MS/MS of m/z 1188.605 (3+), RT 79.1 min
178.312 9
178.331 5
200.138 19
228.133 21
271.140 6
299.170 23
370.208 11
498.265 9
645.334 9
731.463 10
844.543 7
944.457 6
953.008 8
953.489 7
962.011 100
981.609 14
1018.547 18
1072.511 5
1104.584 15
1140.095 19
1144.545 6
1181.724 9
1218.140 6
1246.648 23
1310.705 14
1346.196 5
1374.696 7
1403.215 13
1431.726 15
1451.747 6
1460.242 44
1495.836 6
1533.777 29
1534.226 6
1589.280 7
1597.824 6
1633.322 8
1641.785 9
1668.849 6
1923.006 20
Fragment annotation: 731.463: y7; 844.543: y8 +I; 981.609: y9 +H; 1181.724: y11 +TV; 1495.836: y14 +NAE; 1923.006: y18; 962.011: y18²⁺; 1018.547: y19²⁺ +I; 1104.584: y21²⁺ +GD; 1140.095: y22²⁺ +A; 1218.140: y24²⁺ +GV; 1246.648: y25²⁺ +G; 1346.196: y27²⁺ +AQ; 1374.696: y28²⁺ +G; 1403.215: y29²⁺ +G; 1431.726: y30²⁺ +G; 1460.242: y31²⁺ +G; 1533.777: y32²⁺ +F; 1633.322: y34²⁺ +AQ; 1668.849: y35²⁺ +A; 228.133: b2 +NI; 299.170: b3 +A; 370.208: b4 +A; 498.265: b5 +Q; 645.334: b6 +F; 944.457: b11; 1072.511: b12 +Q; 1641.785: b19; 953.008: y18-H2O²⁺; 953.489: y18-NH3²⁺; 1589.280: y33-NH3²⁺; 200.138: a2; 271.140: int(AAQ)
Proposed peptide: NIAAQFGGGGAQGGVAGDIPTNDNAETVHISSLALLK
Conf.: 99%
Close rivals: -
Modified residues: none | Theoretical neutral mass: 3562.8016 Da | Explained intensity: 91% | Cleavages seen: 21 of 36 | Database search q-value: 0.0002 | Organism: Rhodotorula toruloides | Measured neutral mass: 3562.793 Da

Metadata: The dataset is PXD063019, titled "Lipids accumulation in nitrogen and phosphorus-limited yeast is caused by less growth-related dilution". The study covers Yarrowia lipolytica and Rhodotorula toruloides. Experimental condition: strain: IFO0880; material: cells; method: label-free data-dependent acquisition, Orbitrap Fusion Lumos. The proteins underwent trypsin digestion. The peptide ions were fragmented by HCD.